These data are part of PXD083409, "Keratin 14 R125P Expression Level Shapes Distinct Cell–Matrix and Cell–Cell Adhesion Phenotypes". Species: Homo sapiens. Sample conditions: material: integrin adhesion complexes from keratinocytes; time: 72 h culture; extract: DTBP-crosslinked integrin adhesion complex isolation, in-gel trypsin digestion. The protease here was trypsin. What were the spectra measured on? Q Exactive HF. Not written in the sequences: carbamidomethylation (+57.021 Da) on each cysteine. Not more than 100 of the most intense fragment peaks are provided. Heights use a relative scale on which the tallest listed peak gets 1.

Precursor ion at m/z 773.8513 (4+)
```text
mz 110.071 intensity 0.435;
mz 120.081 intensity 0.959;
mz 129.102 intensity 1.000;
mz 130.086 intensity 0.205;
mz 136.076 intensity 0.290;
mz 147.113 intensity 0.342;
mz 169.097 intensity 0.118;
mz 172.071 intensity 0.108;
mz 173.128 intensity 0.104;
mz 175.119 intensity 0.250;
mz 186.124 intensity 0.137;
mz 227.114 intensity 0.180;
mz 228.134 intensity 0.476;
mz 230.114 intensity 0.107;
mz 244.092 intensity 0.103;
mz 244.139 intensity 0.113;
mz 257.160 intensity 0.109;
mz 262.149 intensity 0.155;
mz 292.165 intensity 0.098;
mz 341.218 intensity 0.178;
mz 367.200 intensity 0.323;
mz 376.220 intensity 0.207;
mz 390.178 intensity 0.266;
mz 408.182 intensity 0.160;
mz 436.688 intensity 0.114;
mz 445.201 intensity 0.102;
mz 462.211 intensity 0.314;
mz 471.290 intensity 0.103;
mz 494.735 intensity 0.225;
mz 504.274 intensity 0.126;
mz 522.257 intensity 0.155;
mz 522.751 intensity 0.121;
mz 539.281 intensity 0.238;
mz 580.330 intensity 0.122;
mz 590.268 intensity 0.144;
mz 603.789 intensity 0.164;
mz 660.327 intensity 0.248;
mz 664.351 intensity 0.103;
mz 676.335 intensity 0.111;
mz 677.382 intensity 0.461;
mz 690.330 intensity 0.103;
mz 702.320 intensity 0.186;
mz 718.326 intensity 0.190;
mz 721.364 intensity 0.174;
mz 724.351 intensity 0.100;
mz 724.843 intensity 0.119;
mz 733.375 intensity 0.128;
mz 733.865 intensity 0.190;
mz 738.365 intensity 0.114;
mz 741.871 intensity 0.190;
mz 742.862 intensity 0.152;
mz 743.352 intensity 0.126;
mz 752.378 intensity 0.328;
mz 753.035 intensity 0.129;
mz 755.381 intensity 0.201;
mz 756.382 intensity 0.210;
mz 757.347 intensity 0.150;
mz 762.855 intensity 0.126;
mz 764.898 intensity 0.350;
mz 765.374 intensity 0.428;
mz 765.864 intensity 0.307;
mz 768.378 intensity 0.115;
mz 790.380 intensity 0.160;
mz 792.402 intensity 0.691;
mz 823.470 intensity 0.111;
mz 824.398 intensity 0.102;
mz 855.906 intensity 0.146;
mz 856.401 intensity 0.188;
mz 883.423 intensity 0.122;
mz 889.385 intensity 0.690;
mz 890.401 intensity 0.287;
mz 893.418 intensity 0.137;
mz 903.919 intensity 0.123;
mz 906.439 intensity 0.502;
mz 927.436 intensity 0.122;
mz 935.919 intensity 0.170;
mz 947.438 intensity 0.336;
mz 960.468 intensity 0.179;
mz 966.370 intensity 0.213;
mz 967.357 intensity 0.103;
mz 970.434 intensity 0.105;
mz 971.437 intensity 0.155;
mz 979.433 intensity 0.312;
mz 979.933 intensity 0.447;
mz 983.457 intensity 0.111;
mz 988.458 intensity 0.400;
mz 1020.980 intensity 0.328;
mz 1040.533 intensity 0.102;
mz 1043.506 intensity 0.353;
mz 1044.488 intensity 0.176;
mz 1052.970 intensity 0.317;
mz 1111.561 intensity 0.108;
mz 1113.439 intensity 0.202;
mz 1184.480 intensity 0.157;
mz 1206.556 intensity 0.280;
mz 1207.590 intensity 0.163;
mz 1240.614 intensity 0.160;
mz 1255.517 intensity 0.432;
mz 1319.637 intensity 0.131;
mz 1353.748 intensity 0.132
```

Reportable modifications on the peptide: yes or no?
Yes, report dioxidation on W3 and oxidation on M14.

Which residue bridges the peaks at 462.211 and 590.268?
The gap is 128.057, which matches glutamine (Q), residue mass 128.059.

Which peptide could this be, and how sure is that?
SRW(+31.99)QQGNVFSCSVM(+15.99)HEALHNHYTQK (good) / SRW(+31.99)QQGNVFSCSVMH(+15.99)EALHNHYTQK (speculative)

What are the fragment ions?
imm H (110.071), imm F (120.081), y1-H2O (129.102), y1-NH3 (130.086), imm Y (136.076), y1 (147.113), b2-NH3 (227.114), b2 (244.139), y2-H2O (257.160), y3 (376.220), b7-NH3++ (436.688), b7++ (445.201), b3 (462.211), b8++ (494.735), y4-NH3 (522.257), y4 (539.281), b4 (590.268), y5 (676.335), a5 (690.330), y17+++ (702.320), b5 (718.326), b6-H2O (757.347), y12++ (762.855), y6 (790.380), y14++ (855.906), y14++ isotope (856.401), b7 (889.385), y15-CH4SO++ (903.919), y7 (927.436), y15++ (935.919), y16-CH4SO++ (947.438), a8 (960.468), b8-H2O (970.434), b8-NH3 (971.437), y16++ (979.433), y16++ isotope (979.933), b8 (988.458), y8 (1040.533), y17++ (1052.970), y9 (1111.561), y10 (1240.614)